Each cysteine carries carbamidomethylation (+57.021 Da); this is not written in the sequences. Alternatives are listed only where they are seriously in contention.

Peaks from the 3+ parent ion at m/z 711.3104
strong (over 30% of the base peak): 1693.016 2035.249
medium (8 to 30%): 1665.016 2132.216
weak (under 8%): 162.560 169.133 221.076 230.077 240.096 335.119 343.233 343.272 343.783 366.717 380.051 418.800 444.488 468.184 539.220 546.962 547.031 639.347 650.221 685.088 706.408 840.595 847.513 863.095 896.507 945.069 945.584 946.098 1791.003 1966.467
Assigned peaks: 221.08 (y2) | 335.12 (y3) | 240.10 (b2) | 468.18 (b5) | 539.22 (b6)
Proposed sequence: [-17.0265]-QQGGNADLENKVENMSVNDS (prob. 0.90)
Theoretical neutral mass: 2130.9124 Da; Bond coverage: 5 of 19; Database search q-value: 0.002

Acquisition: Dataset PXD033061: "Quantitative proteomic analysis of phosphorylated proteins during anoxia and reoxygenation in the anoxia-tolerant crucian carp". The sample under study is from Carassius carassius. Sample conditions: material: brain; extract: phosphopeptides (TiO2 enrichment). Cleaved with trypsin. Data were collected on Q Exactive.